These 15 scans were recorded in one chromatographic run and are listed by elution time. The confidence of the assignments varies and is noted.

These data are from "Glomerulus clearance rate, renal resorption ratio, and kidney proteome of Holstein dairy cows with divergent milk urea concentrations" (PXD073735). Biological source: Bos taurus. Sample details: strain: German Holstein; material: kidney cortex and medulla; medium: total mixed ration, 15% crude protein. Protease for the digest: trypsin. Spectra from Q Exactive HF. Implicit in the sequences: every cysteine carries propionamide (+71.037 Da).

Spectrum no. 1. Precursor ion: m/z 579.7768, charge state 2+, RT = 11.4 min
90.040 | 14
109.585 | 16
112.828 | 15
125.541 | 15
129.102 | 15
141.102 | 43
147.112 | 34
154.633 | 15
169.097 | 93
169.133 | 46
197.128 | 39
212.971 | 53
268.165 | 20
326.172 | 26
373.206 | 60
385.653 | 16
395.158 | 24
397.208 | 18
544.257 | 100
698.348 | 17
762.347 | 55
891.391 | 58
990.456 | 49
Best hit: APVEGM(ox)GQPEK [99%]
Modified residues: oxidation on M6 | Backbone bonds with an ion: 6 of 10 | Source protein: SPRY domain-containing protein 4 (SPRYD4, A0AAA9TJJ2)
Peak assignments: 544.257 = y10 2+, 169.097 = b2, 373.206 = y3, 891.391 = y8, 762.347 = y7, 990.456 = y9, 169.133 = int. PV-CO, 141.102 = a2, 197.128 = int. PV, 147.112 = y1, 326.172 = int. PVE, 268.165 = b3, 397.208 = b4, 698.348 = y7-CH4SO, 129.102 = y1-H2O

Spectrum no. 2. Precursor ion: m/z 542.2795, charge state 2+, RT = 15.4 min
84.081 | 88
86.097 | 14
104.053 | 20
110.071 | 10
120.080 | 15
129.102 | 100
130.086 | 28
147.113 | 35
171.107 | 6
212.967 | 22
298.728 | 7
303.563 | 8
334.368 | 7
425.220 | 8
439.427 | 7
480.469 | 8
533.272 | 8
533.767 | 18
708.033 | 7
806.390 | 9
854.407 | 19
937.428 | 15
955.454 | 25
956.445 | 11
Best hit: KTTQEAFMK [99%]
Modified residues: none | Backbone bonds with an ion: 4 of 8 | Source protein: Fructose-bisphosphate aldolase B (ALDOB, Q3T0S5)
Peak assignments: 129.102 = y1-H2O, 84.081 = imm(K-NH3), 147.113 = y1, 130.086 = y1-NH3, 955.454 = y8, 104.053 = imm(M), 854.407 = y7, 533.767 = precursor-NH3 2+, 120.080 = imm(F), 425.220 = y3, 533.272 = precursor-H2O 2+

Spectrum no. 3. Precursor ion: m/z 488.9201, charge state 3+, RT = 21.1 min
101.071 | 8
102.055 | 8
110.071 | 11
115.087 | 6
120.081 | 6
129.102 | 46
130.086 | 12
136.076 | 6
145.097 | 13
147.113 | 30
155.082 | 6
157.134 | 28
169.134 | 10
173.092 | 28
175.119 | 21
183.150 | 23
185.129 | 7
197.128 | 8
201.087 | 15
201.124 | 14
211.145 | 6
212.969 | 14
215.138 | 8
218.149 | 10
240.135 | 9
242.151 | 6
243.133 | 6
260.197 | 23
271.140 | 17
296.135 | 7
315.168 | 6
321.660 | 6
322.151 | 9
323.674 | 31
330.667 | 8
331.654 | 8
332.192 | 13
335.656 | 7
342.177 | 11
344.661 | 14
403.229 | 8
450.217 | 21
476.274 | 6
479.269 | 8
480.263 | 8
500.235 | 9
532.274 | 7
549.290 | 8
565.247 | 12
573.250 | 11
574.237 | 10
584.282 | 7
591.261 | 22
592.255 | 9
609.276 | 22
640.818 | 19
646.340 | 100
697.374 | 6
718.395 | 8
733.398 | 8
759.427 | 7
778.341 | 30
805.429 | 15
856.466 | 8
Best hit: QHNAGTPLPVSSEK [99%]
Modified residues: none | Backbone bonds with an ion: 7 of 13 | Source protein: Exocyst complex component 1 (EXOC1, F1MC63)
Peak assignments: 646.340 = y6, 129.102 = y1-H2O, 323.674 = y6 2+, 147.113 = y1, 173.092 = y3-H2O 2+, 609.276 = b6, 591.261 = b6-H2O, 450.217 = y4, 344.661 = b7-H2O 2+, 130.086 = y1-NH3, 110.071 = imm(H), 500.235 = int. PVSSE, 592.255 = b6-NH3, 479.269 = y9 2+, 101.071 = a1, 549.290 = y5, 856.466 = y8, 102.055 = imm(E), 296.135 = b6-H2O 2+, 759.427 = y7

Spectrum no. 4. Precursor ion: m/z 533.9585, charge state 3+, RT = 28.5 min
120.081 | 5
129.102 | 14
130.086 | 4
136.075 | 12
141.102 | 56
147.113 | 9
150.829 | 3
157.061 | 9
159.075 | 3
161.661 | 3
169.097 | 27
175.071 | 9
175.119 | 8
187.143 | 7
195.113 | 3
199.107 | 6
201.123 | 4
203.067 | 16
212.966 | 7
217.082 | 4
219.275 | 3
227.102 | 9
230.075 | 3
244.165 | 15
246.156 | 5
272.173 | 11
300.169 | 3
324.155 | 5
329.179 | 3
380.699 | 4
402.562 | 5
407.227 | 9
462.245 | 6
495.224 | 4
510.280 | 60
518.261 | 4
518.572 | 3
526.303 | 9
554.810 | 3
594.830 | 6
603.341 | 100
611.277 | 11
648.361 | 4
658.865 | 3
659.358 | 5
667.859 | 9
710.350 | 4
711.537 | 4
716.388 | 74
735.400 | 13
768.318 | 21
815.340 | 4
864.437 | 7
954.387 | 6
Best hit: APPEPGPGASPTLRPR [90%]
Modified residues: none | Backbone bonds with an ion: 8 of 15 | Source protein: Transforming acidic coiled-coil containing protein 1 (TACC1, A0A3Q1LSQ0)
Peak assignments: 603.341 = y12 2+, 716.388 = y14 2+, 510.280 = y15 3+, 141.102 = a2, 169.097 = b2, 272.173 = y2, 526.303 = y10 2+, 227.102 = int. PE, 667.859 = y13 2+, 175.119 = y1, 199.107 = int. PT, 594.830 = y12-NH3 2+, 324.155 = int. PPE, 159.075 = int. AS, 195.113 = int. PP, 554.810 = y11 2+

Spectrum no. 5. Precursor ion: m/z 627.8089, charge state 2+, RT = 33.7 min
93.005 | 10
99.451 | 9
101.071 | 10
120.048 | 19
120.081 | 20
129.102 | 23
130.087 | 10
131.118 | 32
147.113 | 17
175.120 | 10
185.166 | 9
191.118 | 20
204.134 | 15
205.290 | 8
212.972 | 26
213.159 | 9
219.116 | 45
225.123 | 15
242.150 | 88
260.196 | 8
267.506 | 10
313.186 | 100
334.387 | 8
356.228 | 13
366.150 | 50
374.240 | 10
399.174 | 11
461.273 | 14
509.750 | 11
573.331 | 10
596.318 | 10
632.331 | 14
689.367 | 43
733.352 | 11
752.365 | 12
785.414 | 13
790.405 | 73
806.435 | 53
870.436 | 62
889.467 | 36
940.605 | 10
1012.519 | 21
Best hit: AFM(ox)VTGGNSGIGK [99%]
Modified residues: oxidation on M3 | Backbone bonds with an ion: 9 of 12 | Source protein: Dehydrogenase/reductase SDR family member 12 (DHRS12, A6QP05)
Peak assignments: 790.405 = y9, 366.150 = b3, 219.116 = b2, 689.367 = y8, 889.467 = y10, 129.102 = y1-H2O, 191.118 = a2, 120.081 = imm(F), 147.113 = y1, 204.134 = y2, 632.331 = y7, 461.273 = y5, 356.228 = y4-H2O, 509.750 = y11-H2O 2+, 374.240 = y4, 130.087 = y1-NH3

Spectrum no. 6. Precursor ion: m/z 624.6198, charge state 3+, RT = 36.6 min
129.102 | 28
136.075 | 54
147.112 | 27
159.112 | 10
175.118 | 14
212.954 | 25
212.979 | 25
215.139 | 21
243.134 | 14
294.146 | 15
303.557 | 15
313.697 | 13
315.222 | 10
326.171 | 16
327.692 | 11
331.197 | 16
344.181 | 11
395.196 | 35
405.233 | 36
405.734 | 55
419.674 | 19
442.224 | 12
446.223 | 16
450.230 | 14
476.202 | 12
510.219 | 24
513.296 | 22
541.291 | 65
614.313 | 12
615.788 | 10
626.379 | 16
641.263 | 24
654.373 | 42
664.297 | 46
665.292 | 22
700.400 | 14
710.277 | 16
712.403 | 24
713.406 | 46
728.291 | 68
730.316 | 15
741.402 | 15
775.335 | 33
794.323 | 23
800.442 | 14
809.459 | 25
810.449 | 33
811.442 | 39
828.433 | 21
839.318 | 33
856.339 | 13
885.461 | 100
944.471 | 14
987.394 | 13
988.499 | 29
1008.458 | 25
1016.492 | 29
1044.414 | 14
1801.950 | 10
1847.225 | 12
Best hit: GRPMVISSGMQSMDTM(ox)K [99%]
Modified residues: oxidation on M16 | Backbone bonds with an ion: 13 of 16 | Source protein: N-acetylneuraminate-9-phosphate synthase (NANS, Q1RMX7)
Peak assignments: 885.461 = b9, 728.291 = y6, 541.291 = b5, 713.406 = a7, 664.297 = y6-CH4SO, 654.373 = b6, 395.196 = y3, 839.318 = y7-NH3, 988.499 = a10, 1016.492 = b10, 129.102 = y1-H2O, 147.112 = y1, 641.263 = y5, 510.219 = y4, 513.296 = a5, 828.433 = b8, 419.674 = y7-H2O 2+, 446.223 = y4-CH4SO, 626.379 = a6, 331.197 = y3-CH4SO, 710.277 = y6-H2O, 730.316 = b14-H2O 2+, 741.402 = b7, 294.146 = y2, 1044.414 = y9, 800.442 = a8, 987.394 = y8, 856.339 = y7, 442.224 = b4, 327.692 = b6 2+

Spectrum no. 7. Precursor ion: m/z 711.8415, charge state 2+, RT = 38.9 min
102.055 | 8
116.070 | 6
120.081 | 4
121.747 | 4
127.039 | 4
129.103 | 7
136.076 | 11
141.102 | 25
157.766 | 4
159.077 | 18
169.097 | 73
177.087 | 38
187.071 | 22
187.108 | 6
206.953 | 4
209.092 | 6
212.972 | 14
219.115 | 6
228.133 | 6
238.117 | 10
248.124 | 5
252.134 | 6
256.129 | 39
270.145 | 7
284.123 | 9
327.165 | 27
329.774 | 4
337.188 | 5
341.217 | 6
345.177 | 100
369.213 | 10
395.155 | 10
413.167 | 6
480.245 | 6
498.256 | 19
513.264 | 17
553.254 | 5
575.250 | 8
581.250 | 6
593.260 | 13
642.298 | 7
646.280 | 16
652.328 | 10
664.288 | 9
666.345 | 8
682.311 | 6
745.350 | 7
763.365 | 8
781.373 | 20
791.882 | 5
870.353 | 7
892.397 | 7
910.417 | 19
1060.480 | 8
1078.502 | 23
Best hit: EPGEPTAVEPAPASA [99%]
Modified residues: none | Backbone bonds with an ion: 8 of 14 | Source protein: ATP-dependent Clp protease proteolytic subunit, mitochondrial (CLPP, Q2KHU4)
Peak assignments: 345.177 = y4, 169.097 = int. PA, 256.129 = a3, 177.087 = y2, 327.165 = y4-H2O, 141.102 = int. PA-CO, 1078.502 = b11, 187.071 = int. GE, 781.373 = b8, 498.256 = int. PTAVE, 910.417 = b9, 159.077 = y2-H2O, 513.264 = y6, 593.260 = b6-H2O, 369.213 = int. PTAV, 395.155 = b4-H2O, 664.288 = b7-H2O, 284.123 = b3, 763.365 = b8-H2O, 1060.480 = b11-H2O, 102.055 = a1, 270.145 = int. PTA, 892.397 = b9-H2O, 413.167 = b4, 252.134 = int. PTA-H2O, 209.092 = b2-H2O, 682.311 = b7, 337.188 = int. PAPA, 248.124 = y3

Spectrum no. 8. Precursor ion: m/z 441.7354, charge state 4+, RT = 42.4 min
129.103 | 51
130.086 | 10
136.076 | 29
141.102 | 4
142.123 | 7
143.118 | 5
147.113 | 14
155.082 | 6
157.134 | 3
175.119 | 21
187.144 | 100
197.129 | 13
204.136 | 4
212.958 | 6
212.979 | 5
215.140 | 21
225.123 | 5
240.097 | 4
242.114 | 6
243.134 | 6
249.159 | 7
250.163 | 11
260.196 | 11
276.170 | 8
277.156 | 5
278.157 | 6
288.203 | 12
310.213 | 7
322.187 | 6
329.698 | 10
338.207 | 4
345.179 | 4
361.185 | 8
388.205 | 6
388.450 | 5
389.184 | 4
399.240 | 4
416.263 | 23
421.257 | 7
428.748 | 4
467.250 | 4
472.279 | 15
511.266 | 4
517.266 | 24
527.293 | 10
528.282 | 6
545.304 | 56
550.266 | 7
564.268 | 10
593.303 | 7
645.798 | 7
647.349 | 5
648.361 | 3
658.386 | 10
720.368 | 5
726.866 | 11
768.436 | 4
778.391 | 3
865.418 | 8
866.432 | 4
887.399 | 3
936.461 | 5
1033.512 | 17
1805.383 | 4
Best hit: TIPGSFKPASMSHYLK [99%]
Modified residues: none | Backbone bonds with an ion: 9 of 15 | Source protein: Flavin-containing monooxygenase (FMO4, G5E5J8)
Peak assignments: 187.144 = a2, 129.103 = y1-H2O, 136.076 = imm(Y), 517.266 = y9 2+, 215.140 = b2, 1033.512 = y9, 147.113 = y1, 197.129 = b2-H2O, 726.866 = y13 2+, 260.196 = y2, 130.086 = y1-NH3, 865.418 = y7, 242.114 = int. PGS, 647.349 = y5, 936.461 = y8, 389.184 = int. PGSF, 345.179 = y9 3+, 778.391 = y6

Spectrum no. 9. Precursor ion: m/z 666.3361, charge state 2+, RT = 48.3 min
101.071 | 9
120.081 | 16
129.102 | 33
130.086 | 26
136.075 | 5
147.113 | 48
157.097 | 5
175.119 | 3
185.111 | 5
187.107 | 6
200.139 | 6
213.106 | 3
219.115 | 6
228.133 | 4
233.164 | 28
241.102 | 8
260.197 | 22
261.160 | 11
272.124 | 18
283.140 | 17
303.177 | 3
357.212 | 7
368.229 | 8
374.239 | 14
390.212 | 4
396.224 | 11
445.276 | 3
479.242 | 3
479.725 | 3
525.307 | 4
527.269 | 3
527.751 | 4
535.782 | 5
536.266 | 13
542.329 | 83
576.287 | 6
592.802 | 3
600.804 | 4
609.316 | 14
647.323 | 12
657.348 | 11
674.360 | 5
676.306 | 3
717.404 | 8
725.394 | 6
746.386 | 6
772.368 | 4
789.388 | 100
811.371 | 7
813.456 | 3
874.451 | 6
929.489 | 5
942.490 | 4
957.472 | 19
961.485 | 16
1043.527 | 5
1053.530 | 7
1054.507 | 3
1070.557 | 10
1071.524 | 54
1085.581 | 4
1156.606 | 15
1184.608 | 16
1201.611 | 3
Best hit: GVDVSQVAWQSR [90%]
Modified residues: none | Backbone bonds with an ion: 9 of 11 | Source protein: Ketohexokinase (Fructokinase) (KHK, Q0II75)
Peak assignments: 129.102 = a2, 272.124 = b3, 961.485 = y8, 647.323 = y5, 101.071 = imm(Q), 746.386 = y6, 576.287 = y4, 874.451 = y7, 157.097 = b2, 1043.527 = y9-NH3, 390.212 = y3, 175.119 = y1

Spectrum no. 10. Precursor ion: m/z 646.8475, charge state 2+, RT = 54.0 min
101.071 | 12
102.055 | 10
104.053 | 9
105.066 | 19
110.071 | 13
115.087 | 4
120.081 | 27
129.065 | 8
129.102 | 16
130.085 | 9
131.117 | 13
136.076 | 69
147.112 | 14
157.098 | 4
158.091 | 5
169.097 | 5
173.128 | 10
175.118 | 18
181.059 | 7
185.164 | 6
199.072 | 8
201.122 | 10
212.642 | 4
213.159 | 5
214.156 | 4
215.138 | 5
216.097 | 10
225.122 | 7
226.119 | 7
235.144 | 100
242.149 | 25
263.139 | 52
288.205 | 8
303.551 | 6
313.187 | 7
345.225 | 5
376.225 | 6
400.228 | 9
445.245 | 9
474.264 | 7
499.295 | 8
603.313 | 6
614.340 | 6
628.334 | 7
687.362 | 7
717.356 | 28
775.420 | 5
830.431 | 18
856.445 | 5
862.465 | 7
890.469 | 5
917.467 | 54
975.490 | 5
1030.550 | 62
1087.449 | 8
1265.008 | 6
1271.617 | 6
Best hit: YVLSINEEGLR [99%]
Modified residues: none | Backbone bonds with an ion: 9 of 10 | Source protein: SEC14-like protein 1 (SEC14L1, A0A3Q1LUY5)
Peak assignments: 235.144 = a2, 136.076 = imm(Y), 1030.550 = y9, 917.467 = y8, 263.139 = b2, 717.356 = y6, 175.118 = y1, 830.431 = y7, 102.055 = imm(E), 201.122 = int. LS, 173.128 = int. LS-CO, 445.245 = b4-H2O, 288.205 = y2, 474.264 = y4, 376.225 = b3, 185.164 = int. VL-CO, 603.313 = y5, 213.159 = int. VL, 345.225 = y3, 158.091 = y1-NH3

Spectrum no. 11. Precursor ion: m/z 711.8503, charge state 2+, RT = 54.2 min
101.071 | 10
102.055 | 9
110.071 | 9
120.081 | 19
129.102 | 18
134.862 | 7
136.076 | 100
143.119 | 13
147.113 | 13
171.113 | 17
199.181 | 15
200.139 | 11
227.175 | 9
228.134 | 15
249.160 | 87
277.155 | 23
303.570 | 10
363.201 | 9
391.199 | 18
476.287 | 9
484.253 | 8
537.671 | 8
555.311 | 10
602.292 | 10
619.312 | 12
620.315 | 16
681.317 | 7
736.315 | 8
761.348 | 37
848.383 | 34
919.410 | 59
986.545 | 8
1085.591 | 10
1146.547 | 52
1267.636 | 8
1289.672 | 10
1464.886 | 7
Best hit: YLGGIASPDESWK [99%]
Modified residues: none | Backbone bonds with an ion: 6 of 12 | Source protein: N-acetylated-alpha-linked acidic dipeptidase 2 (NAALAD2, A0AAA9TAD7)
Peak assignments: 136.076 = imm(Y), 249.160 = a2, 919.410 = y8, 1146.547 = y11, 761.348 = y6, 848.383 = y7, 277.155 = b2, 391.199 = b4, 129.102 = y1-H2O, 171.113 = int. LG, 228.134 = int. LGG, 143.119 = int. LG-CO, 147.113 = y1, 363.201 = a4, 102.055 = imm(E)

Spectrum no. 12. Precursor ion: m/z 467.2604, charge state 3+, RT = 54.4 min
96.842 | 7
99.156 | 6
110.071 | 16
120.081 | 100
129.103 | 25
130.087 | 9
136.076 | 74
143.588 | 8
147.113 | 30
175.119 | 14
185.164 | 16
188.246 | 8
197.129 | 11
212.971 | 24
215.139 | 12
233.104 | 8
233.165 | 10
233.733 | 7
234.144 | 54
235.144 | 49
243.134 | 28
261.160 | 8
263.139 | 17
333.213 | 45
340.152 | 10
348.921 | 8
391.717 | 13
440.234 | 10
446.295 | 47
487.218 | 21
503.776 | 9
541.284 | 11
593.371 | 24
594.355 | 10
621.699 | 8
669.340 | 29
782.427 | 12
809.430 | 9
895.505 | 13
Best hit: YVLELLQTHQR [99%]
Modified residues: none | Backbone bonds with an ion: 7 of 10
Peak assignments: 136.076 = imm(Y), 235.144 = a2, 669.340 = y5, 263.139 = b2, 110.071 = imm(H), 175.119 = y1, 391.717 = y6 2+, 895.505 = y7, 782.427 = y6, 541.284 = y4, 440.234 = y3, 503.776 = y8-H2O 2+

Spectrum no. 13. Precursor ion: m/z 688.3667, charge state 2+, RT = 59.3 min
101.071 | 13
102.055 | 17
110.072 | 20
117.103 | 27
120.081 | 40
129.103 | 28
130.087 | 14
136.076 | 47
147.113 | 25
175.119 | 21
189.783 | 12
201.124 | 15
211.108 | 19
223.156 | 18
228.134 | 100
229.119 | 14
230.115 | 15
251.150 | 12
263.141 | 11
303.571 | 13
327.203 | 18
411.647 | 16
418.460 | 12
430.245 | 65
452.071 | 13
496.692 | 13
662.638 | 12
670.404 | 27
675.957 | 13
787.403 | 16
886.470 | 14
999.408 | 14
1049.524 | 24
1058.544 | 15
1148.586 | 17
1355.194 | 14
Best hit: VQVYVEEVPWK [99%]
Modified residues: none | Backbone bonds with an ion: 6 of 10 | Source protein: Uricase (UOX, Q3MHG7)
Peak assignments: 228.134 = b2, 430.245 = y3, 136.076 = imm(Y), 129.103 = y1-H2O, 147.113 = y1, 1049.524 = y8, 211.108 = b2-NH3, 327.203 = b3, 102.055 = imm(E), 787.403 = y6, 201.124 = int. VE-CO, 886.470 = y7, 130.087 = y1-NH3, 229.119 = int. VE, 101.071 = imm(Q), 263.141 = int. VY

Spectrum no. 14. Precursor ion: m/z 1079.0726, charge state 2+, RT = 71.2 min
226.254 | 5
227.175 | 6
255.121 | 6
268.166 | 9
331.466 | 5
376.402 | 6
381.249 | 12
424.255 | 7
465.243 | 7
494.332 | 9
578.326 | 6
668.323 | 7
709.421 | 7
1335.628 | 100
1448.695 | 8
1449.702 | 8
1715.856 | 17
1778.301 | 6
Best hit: LLSQPVALPPSTESNFPGFR [60%]
Peak assignments: 1335.628 = y12, 1715.856 = y16, 381.249 = int. PVAL, 268.166 = int. PVA, 1449.702 = y13 M+1, 1448.695 = y13, 709.421 = b7, 424.255 = b4-H2O, 668.323 = y12 2+, 227.175 = b2

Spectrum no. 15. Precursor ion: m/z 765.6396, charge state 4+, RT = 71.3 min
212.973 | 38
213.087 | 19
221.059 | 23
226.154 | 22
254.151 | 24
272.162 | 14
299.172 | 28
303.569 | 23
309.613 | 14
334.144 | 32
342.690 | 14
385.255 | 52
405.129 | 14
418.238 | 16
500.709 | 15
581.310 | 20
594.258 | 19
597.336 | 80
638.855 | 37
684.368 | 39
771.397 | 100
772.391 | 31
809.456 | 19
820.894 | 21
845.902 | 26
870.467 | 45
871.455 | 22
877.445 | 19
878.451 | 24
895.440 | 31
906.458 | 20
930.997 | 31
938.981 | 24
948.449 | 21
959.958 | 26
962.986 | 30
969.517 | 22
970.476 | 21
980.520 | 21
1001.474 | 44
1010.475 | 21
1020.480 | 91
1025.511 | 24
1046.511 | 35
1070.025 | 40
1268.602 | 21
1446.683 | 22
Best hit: IGPSEVENALM(ox)EHPAVVETAVVSSPDPIR [90%]
Modified residues: oxidation on M11 | Backbone bonds with an ion: 11 of 28
Peak assignments: 771.397 = y7, 597.336 = y5, 385.255 = y3, 870.467 = y8, 1001.474 = b19-H2O 2+, 684.368 = y6, 895.440 = b17 2+, 299.172 = y5 2+, 959.958 = b18 2+, 845.902 = b16 2+, 1025.511 = y19 2+, 969.517 = y9, 1010.475 = b19 2+, 1268.602 = b12-H2O, 213.087 = int. PD, 342.690 = y6 2+